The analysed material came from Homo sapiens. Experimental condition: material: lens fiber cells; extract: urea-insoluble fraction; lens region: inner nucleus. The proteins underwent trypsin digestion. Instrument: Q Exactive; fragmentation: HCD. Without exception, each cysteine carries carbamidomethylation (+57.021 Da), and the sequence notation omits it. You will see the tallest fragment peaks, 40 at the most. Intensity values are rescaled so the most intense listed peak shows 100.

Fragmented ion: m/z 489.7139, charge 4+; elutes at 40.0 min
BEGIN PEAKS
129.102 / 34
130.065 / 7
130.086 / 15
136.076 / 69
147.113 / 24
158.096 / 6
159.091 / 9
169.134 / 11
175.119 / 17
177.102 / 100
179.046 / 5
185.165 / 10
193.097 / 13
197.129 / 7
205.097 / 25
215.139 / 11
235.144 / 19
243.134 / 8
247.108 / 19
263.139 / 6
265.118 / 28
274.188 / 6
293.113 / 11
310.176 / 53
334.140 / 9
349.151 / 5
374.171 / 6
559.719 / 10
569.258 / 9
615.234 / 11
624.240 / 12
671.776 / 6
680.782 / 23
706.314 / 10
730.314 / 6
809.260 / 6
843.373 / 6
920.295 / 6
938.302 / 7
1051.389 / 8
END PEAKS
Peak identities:
* 177.102 = a2
* 136.076 = immonium Y
* 310.176 = y2
* 129.102 = y1-H2O
* 265.118 = int Q[+0.9840]Y-CO
* 205.097 = b2
* 147.113 = y1
* 680.782 = y11 2+
* 235.144 = int YV-CO
* 130.086 = y1-NH3
* 624.240 = y10 2+
* 615.234 = y10-H2O 2+
* 215.139 = int LE-CO
* 293.113 = int Q[+0.9840]Y
* 706.314 = y6
* 559.719 = y9 2+
* 334.140 = b3
* 569.258 = y5
* 243.134 = int LE
* 671.776 = y11-H2O 2+
* 730.314 = y12 2+
* 263.139 = int YV
* 843.373 = y7
Interpretation: GFQ[+0.9840]YVLECDHHSGDYK - good
Modifications: deamidation on Q3
Elemental formula: C86H118N22O29S
Calculated mass: 1954.8156 Da
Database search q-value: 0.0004
From protein: Beta-crystallin A4 (CRYBA4, P53673)
Protein positions: 159-174
Taxon: Homo sapiens
Observed mass: 1954.826 Da
Stretches of unproven order: G1-F2, C8-D9, S12-D14